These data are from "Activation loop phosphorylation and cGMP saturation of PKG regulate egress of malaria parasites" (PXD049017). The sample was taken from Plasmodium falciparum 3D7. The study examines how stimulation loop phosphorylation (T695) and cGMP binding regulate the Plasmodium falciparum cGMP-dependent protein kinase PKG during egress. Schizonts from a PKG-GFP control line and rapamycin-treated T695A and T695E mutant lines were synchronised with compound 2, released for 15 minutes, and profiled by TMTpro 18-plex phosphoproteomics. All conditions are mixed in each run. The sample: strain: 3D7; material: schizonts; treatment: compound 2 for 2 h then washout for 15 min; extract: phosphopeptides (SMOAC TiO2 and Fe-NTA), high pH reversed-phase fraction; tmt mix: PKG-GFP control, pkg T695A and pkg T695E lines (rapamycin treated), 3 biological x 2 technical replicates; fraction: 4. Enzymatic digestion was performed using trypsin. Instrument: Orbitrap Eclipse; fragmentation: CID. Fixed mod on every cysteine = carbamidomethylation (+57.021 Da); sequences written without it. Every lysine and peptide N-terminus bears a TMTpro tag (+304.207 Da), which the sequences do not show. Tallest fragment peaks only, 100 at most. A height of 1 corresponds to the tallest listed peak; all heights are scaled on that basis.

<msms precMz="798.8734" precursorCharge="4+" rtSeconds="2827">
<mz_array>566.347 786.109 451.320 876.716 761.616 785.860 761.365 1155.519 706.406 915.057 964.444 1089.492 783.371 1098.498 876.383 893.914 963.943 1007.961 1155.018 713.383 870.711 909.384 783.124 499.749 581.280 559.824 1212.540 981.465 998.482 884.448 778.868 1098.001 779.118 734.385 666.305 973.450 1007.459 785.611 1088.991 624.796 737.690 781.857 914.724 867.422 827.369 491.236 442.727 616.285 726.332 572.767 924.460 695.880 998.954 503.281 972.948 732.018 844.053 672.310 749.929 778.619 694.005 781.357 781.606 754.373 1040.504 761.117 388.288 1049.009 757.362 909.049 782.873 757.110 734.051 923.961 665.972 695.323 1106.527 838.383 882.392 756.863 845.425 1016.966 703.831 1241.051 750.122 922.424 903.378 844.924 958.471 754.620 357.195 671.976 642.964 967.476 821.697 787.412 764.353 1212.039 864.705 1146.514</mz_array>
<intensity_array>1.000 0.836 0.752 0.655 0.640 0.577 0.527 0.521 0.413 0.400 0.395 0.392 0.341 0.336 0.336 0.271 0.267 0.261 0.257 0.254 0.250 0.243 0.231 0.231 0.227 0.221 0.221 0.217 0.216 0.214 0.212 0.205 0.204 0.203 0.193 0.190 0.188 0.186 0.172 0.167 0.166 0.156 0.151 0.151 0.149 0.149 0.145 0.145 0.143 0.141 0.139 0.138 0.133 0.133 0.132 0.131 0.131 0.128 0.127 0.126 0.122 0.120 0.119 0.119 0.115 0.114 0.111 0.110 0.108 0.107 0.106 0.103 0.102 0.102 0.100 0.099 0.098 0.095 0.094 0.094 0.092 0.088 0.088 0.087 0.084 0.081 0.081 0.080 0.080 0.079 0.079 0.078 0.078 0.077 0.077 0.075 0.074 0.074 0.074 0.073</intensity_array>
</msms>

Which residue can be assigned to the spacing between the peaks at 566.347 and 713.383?
A residue mass of 147.035, that of methionine (M) with oxidation, matches the observed gap of 147.036.

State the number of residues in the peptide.
Peptide length = 23 residues.

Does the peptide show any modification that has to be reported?
Yes. What should be reported: phosphorylation on S11 and oxidation on M21.

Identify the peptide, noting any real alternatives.
VHNNVHISANS[Phospho]NDGTSYNNGM[Oxidation]DK (prob. 0.90); else VHNNVHIS[Phospho]ANSNDGTSYNNGM[Oxidation]DK (prob. 0.05)

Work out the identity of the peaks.
- y1, 451.320
- y2, 566.347
- y3, 713.383
- y3++, 357.195
- y5, 884.448
- y5++, 442.727
- y6, 998.482
- y6++, 499.749
- y7++, 581.280
- y8++, 624.796
- y10++, 703.831
- b6++, 503.281
- b7++, 559.824
- b10++, 695.880
- b13++, 893.914
- b14++, 922.424
- b15++, 972.948
- b17++, 1098.001
- b18++, 1155.018
- b19++, 1212.039
- b20+++, 827.369
- b21+++, 876.383
- b22+++, 914.724
- y4-CH4SO, 706.406
- y5-NH3, 867.422
- y6-NH3, 981.465
- y6-NH3++, 491.236
- y7-NH3++, 572.767
- y8-NH3++, 616.285
- y10-NH3++, 695.323
- b12-H3PO4++, 787.412
- b13-H3PO4++, 844.924
- b15-H3PO4++, 923.961
- b15-H2O++, 963.943
- b15-NH3++, 964.444
- b16-H3PO4++, 967.476
- b16-H2O++, 1007.459
- b16-NH3++, 1007.961
- b17-H3PO4++, 1049.009
- b17-H2O++, 1088.991
- b17-NH3++, 1089.492
- b18-NH3++, 1146.514
- prec-CH4SO++++, 782.873
- prec-CH4SO++++ M+1, 783.124
- prec-CH4SO++++ M+2, 783.371
- b13-H3PO4++ M+1, 845.425
- b21+++ M+1, 876.716
- b22+++ M+1, 915.057
- b15-H3PO4++ M+1, 924.460
- b15++ M+1, 973.450
- b17++ M+1, 1098.498
- b18++ M+1, 1155.519

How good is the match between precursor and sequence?
Computed m/z 798.8720, giving +1.8 ppm error.